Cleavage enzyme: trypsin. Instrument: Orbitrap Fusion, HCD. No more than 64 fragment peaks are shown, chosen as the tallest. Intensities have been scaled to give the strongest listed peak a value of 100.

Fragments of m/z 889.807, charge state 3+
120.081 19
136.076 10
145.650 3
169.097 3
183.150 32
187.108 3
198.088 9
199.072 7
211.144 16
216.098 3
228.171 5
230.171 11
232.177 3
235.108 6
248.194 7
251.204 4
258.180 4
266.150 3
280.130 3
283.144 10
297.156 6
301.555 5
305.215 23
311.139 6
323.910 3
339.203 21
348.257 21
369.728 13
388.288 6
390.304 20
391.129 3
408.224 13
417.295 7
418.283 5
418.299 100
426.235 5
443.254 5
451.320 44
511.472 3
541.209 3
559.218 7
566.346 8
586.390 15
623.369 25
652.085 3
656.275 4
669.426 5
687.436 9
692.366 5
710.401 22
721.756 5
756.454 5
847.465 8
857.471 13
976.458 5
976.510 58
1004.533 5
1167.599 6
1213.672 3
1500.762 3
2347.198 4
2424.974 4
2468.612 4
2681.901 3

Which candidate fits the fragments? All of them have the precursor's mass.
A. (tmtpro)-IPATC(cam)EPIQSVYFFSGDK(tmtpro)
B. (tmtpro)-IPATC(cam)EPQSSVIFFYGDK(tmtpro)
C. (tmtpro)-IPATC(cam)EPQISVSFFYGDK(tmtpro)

Choice A ((tmtpro)-IPATC(cam)EPIQSVYFFSGDK(tmtpro)).

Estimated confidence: 99%
Peak labels: 418.299 (b1), 976.510 (b6), 451.320 (y1), 183.150 (int(PI-CO)), 623.369 (y3), 305.215 (whole tag), 710.401 (y4), 339.203 (int(PIQ)), 390.304 (a1), 120.081 (immonium F), 211.144 (int(PI)), 586.390 (b3), 857.471 (y5), 136.076 (immonium Y), 283.144 (int(YF-CO)), 198.088 (int(QS-H2O)), 687.436 (b4), 847.465 (b5), 566.346 (y2), 559.218 (int(PATC(cam)E)), 1167.599 (y7), 235.108 (int(FS)), 311.139 (int(YF)), 669.426 (b4-H2O), 426.235 (int(PIQS)), 1004.533 (y6), 656.275 (int(PATC(cam)EP)), 216.098 (int(QS)), 187.108 (int(SV)), 169.097 (int(PA)), 391.129 (int(TC(cam)E))